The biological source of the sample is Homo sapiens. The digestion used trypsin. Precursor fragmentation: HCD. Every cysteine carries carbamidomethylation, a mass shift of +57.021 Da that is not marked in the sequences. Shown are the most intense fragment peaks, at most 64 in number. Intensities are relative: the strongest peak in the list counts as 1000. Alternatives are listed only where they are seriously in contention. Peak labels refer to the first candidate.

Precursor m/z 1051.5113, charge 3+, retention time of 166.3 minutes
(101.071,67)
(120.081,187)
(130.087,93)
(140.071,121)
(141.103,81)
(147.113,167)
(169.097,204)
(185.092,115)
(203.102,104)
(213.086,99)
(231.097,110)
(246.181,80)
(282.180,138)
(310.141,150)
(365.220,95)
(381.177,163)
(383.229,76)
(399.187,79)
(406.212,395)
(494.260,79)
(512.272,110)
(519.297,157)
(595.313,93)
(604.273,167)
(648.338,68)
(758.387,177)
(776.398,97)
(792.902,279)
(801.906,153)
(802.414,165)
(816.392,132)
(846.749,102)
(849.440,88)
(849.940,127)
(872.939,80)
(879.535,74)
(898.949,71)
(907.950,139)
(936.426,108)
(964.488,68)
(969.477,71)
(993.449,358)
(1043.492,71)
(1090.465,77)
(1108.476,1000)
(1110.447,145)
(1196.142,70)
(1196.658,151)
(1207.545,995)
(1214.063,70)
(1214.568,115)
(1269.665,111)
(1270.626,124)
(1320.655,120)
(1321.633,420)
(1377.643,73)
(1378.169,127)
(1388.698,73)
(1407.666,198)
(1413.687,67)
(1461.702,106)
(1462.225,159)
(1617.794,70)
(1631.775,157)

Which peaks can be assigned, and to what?
147.113: y1 +K, 246.181: y2 +V, 406.212: y3 +C, 519.297: y4 +I, 648.338: y5 +E, 776.398: y6 +Q, 936.426: y7 +C, 993.449: y8 +G, 1108.476: y9 +N[Deamidated], 1207.545: y10 +V, 604.273: y10^2, 1407.666: y12 +SI, 1214.063: y21^2, 231.097: b2 +ET, 399.187: b4 +PA, 512.272: b5 +L, 1269.665: b11, 1617.794: b15, 130.087: y1-17, 758.387: y6-18, 1090.465: y9-18, 213.086: b2-18, 310.141: b3-18, 381.177: b4-18, 494.260: b5-18, 595.313: b6-18, 907.950: b17-18^2, 964.488: b18-18^2, 203.102: a2, 141.103: internal PA-28, 169.097: internal PA, 282.180: internal PAL, 383.229: internal TPAL, 101.071: imm Q, 120.081: imm F, 1214.568: y21^2+i

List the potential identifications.
ETPALTINRLCGSGFQSIVN[Deamidated]GCQEICVK
ID confidence: very strong, 99%

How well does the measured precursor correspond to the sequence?
theoretical_mz=1051.5106; error=+0.6 ppm.

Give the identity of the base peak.
m/z 1108.476 is due to y9, that is, the last 9 residues (NGCQEICVK), charge 1+.